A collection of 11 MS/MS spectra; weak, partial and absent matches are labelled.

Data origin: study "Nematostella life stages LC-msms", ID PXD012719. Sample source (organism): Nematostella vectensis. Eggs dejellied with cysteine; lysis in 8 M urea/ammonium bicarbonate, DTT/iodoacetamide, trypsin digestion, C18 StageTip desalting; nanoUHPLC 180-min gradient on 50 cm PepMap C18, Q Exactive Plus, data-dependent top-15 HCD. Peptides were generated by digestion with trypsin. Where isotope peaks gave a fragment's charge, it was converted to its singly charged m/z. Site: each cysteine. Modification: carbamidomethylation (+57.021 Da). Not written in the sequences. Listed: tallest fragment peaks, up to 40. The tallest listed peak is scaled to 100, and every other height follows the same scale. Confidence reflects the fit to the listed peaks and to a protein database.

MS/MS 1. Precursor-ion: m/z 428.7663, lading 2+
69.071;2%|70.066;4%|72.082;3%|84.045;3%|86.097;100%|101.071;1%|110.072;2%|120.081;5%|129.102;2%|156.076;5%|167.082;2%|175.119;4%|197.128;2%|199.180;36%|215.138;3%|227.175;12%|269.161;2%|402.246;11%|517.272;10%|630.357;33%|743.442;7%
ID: ILLDNLR (strong, 85%)
PTMs: none
Residues whose order the peaks leave open: N5-L6
Annotation:
mz,ion
86.097,immonium L/I
199.180,a2
630.357,y5
227.175,b2
402.246,y3
517.272,y4
743.442,y6
175.119,y1

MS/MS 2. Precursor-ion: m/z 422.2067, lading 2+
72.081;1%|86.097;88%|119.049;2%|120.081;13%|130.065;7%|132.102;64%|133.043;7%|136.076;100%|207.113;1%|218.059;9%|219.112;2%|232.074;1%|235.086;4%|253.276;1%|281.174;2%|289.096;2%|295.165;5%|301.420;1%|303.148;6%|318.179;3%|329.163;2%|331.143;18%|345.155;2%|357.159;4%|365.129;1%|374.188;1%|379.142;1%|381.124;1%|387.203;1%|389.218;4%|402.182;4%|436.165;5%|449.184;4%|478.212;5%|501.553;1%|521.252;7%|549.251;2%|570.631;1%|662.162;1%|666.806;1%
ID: CGIFAYL (strong, 90%)
PTMs: only the fixed ones
Source protein: glutamine--fructose-6-phosphate transaminase (isomerizing) (NEMVEDRAFT_v1g175439, A7SXV0)
Protein's organism: Nematostella vectensis
Peptide ends: one end was not made by the enzyme
Residues whose order the peaks leave open: C1-G2
Annotation:
mz,ion
136.076,immonium Y
86.097,immonium L/I
132.102,y1
331.143,b3
120.081,immonium F
218.059,b2
521.252,a5
133.043,a1
303.148,a3
295.165,y2
478.212,b4
389.218,GIFA internal
318.179,GIF internal
219.112,FA internal
549.251,b5

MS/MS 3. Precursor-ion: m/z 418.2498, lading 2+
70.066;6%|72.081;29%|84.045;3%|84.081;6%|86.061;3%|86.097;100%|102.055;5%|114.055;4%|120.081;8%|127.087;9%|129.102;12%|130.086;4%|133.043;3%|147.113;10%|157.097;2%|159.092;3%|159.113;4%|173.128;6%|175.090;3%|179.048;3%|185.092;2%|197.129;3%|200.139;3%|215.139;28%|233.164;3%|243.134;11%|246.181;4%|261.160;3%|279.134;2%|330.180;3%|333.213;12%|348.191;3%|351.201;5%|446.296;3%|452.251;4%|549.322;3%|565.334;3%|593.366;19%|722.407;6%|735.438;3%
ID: LEFLSVK (very strong, 99%)
PTMs: none
Peptide ends: one end was not made by the enzyme
Residues whose order the peaks leave open: none
Annotation:
mz,ion
86.097,immonium L/I
72.081,immonium V
215.139,a2
593.366,y5
333.213,y3
129.102,y1-H2O
243.134,b2
147.113,y1
120.081,immonium F
84.081,immonium K-NH3
722.407,y6
102.055,immonium E
130.086,y1-NH3
246.181,y2
446.296,y4
330.180,FLS-H2O internal
261.160,FL internal
84.045,immonium E-H2O
233.164,FL-CO internal
348.191,FLS internal

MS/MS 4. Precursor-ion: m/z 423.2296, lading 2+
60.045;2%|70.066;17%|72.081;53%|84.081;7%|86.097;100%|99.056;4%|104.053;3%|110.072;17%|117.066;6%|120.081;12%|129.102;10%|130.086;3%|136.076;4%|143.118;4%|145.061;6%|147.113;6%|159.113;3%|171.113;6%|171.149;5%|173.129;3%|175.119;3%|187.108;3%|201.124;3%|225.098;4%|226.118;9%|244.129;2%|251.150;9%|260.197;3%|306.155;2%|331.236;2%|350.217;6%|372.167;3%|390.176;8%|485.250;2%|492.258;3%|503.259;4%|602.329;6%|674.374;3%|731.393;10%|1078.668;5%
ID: GSVVLHSF (moderate, 70%)
Annotation:
mz,ion
86.097,immonium L/I
72.081,immonium V
110.072,immonium H
120.081,immonium F
226.118,b3-H2O
251.150,LH internal
390.176,y3
350.217,VLH internal
117.066,a2
602.329,y5
145.061,b2
503.259,y4
225.098,HS internal
159.113,SV-CO internal
187.108,SV internal
372.167,y3-H2O
244.129,b3
485.250,y4-H2O
60.045,immonium S

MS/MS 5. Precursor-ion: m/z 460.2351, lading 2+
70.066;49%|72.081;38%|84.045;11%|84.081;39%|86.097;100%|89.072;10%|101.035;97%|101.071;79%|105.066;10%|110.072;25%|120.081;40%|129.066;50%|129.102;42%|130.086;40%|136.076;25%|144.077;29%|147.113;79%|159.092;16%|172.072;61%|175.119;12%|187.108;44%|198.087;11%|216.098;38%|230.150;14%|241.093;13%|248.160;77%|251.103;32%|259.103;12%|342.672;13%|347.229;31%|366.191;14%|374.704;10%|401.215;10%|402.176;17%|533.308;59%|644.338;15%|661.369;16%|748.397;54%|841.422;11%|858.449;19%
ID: [+43.0058]-GASQWVTK (strong, 85%)
PTMs: carbamylation on the N-terminus
Residues whose order the peaks leave open: none
Annotation:
mz,ion
101.035,b1
147.113,y1
101.071,immonium Q
248.160,y2
172.072,b2
533.308,y4
748.397,y6
129.102,y1-H2O
130.086,y1-NH3
84.081,immonium K-NH3
216.098,SQ internal
72.081,immonium V
347.229,y3
144.077,a2
402.176,SQW internal
661.369,y5
159.092,immonium W
644.338,y5-NH3
230.150,y2-H2O
366.191,y6-NH3(2+)
241.093,b3-H2O
259.103,b3
84.045,immonium Q-NH3
198.087,SQ-H2O internal
374.704,y6(2+)
401.215,y7-H2O(2+)

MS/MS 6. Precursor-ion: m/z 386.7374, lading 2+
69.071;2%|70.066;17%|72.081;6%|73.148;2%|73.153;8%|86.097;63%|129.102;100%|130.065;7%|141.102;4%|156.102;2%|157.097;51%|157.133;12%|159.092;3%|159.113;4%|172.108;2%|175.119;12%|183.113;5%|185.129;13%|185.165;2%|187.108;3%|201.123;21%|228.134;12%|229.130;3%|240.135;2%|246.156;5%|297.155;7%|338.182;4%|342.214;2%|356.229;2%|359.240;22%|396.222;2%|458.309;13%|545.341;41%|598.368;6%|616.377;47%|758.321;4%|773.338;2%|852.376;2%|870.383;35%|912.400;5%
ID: [+43.0058]-IASVIAR (strong, 85%)
PTMs: carbamylation on the N-terminus
Source protein: phosphoenolpyruvate carboxykinase (GTP) (NEMVEDRAFT_v1g166171, A7S417)
Protein's organism: Nematostella vectensis
Residues whose order the peaks leave open: none
Annotation:
mz,ion
129.102,a1
86.097,immonium L/I
157.097,b1
616.377,y6
545.341,y5
359.240,y3
458.309,y4
185.129,IA internal
157.133,IA-CO internal
228.134,b2
175.119,y1
297.155,b3-H2O
598.368,y6-H2O
72.081,immonium V
246.156,y2
159.113,SV-CO internal
187.108,SV internal
229.130,y2-NH3
342.214,y3-NH3
396.222,b4-H2O

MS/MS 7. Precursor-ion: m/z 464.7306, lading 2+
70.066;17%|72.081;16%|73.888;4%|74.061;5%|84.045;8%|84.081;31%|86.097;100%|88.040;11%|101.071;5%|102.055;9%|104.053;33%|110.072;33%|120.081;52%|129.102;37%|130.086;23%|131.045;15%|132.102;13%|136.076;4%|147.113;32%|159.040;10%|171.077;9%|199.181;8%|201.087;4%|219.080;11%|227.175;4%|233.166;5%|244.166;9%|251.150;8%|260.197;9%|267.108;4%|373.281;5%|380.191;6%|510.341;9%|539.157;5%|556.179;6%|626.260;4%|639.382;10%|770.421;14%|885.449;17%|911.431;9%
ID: [+43.0058]-DMEHLLK (strong, 90%)
PTMs: carbamylation on the N-terminus
Source protein: Alanine--glyoxylate aminotransferase (NEMVEDRAFT_v1g170730, A7SHM7)
Protein's organism: Nematostella vectensis
Residues whose order the peaks leave open: none
Annotation:
mz,ion
86.097,immonium L/I
129.102,y1-H2O
104.053,immonium M
110.072,immonium H
147.113,y1
84.081,immonium K-NH3
130.086,y1-NH3
131.045,a1
770.421,y6
88.040,immonium D
639.382,y5
159.040,b1
260.197,y2
102.055,immonium E
510.341,y4
84.045,immonium E-H2O
251.150,HL internal
199.181,LL-CO internal
380.191,EHL internal
556.179,b4
373.281,y3
267.108,EH internal
227.175,LL internal

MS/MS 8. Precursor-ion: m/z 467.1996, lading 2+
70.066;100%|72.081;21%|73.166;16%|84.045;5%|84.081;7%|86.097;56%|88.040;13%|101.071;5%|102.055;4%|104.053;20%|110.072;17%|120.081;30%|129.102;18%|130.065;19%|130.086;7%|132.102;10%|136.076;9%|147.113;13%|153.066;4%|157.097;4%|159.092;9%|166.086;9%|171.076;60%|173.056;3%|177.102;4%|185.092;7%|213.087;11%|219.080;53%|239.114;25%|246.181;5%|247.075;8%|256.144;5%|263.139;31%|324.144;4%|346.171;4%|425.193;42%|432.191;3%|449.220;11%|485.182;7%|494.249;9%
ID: DMTHWPF (very weak, 35%)
Annotation:
mz,ion
70.066,immonium P
219.080,a2
425.193,THW internal
263.139,y2
120.081,immonium F
239.114,TH internal
104.053,immonium M
110.072,immonium H
88.040,a1
449.220,y3
166.086,y1
159.092,immonium W
247.075,b2
485.182,b4
324.144,HW internal

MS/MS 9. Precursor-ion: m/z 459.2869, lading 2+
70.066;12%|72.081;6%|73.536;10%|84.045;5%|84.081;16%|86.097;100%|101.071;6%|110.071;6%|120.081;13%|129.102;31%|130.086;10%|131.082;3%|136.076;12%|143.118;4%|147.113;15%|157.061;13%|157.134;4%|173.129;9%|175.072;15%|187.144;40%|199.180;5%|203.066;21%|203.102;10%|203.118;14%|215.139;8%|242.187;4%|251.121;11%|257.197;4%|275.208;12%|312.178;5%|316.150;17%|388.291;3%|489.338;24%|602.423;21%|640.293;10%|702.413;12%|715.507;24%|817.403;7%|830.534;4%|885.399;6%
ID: LSDLTKLK (strong, 95%)
PTMs: none
Source protein: Alpha-1,4 glucan phosphorylase (NEMVEDRAFT_v1g246875, A7SR65)
Protein's organism: Nematostella vectensis
Peptide ends: one end was not made by the enzyme
Residues whose order the peaks leave open: L1-D3, K6-L7
Annotation:
mz,ion
86.097,immonium L/I
129.102,y1-H2O
489.338,y4
602.423,y5
316.150,b3
84.081,immonium K-NH3
147.113,y1
130.086,y1-NH3
173.129,a2
242.187,y2-H2O
388.291,y3

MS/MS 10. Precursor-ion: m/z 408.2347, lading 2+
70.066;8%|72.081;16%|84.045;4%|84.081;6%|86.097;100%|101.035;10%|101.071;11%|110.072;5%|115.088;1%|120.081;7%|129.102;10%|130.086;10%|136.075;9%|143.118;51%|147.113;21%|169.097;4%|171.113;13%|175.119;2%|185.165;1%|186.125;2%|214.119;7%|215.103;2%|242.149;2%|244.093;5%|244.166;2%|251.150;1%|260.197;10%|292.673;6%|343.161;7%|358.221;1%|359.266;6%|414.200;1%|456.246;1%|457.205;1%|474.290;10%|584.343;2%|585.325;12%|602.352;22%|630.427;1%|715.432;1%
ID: [+43.0058]-GLQDVLK (strong, 85%)
PTMs: carbamylation on the N-terminus
Source protein: Uncharacterized protein (NEMVEDRAFT_v1g160314, A7RLY5)
Protein's organism: Nematostella vectensis
Residues whose order the peaks leave open: none
Annotation:
mz,ion
86.097,immonium L/I
602.352,y5
147.113,y1
72.081,immonium V
585.325,y5-NH3
101.071,immonium Q
129.102,y1-H2O
260.197,y2
474.290,y4
130.086,y1-NH3
101.035,b1
343.161,QDV internal
214.119,b2
84.081,immonium K-NH3
292.673,y5-H2O(2+)
359.266,y3
244.093,QD internal
84.045,immonium Q-NH3
186.125,a2
215.103,DV internal
584.343,y5-H2O
242.149,LQ internal
358.221,y6(2+)
715.432,y6
456.246,LQDV internal
457.205,b4

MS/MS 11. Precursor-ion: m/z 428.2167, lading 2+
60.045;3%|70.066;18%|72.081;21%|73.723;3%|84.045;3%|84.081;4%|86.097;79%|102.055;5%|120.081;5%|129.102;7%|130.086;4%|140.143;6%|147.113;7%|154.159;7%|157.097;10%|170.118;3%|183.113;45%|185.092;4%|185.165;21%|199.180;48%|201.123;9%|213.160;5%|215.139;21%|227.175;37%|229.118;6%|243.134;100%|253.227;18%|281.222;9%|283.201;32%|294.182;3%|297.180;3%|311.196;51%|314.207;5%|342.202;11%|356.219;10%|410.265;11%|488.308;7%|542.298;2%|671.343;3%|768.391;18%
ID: SPETFFK (strong, 85%)
PTMs: none
Source protein: Vitellogenin (NEMVEDRAFT_v1g205229, A7S177)
Protein's organism: Nematostella vectensis
Peptide ends: one end was not made by the enzyme
Residues whose order the peaks leave open: T4-F5
Annotation:
mz,ion
70.066,immonium P
768.391,y6
157.097,a2
129.102,y1-H2O
147.113,y1
102.055,immonium E
120.081,immonium F
84.081,immonium K-NH3
185.092,b2
130.086,y1-NH3
60.045,a1
671.343,y5
294.182,y2
84.045,immonium E-H2O
542.298,y4